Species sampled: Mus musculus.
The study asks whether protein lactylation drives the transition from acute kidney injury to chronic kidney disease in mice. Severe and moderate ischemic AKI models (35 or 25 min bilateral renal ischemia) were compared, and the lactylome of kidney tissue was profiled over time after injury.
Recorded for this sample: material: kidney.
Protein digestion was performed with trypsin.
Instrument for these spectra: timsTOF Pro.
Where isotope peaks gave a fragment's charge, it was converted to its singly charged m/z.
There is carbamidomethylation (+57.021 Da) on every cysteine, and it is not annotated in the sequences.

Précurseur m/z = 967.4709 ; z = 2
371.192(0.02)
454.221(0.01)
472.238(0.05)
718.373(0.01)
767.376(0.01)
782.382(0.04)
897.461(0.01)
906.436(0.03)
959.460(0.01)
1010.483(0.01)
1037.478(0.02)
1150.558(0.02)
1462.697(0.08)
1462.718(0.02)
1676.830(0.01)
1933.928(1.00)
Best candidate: EQLTPSQLMGMEK[hydroxyisobutyryl]EAR (35%)
Peak assignments: 371.192 = b3, 472.238 = b4, 718.373 = y5, 782.382 = y13^2, 897.461 = b8, 906.436 = y7, 1010.483 = b9-18, 1037.478 = y8, 1150.558 = y9, 1462.697 = y12, 1676.830 = y14, 1933.928 = precursor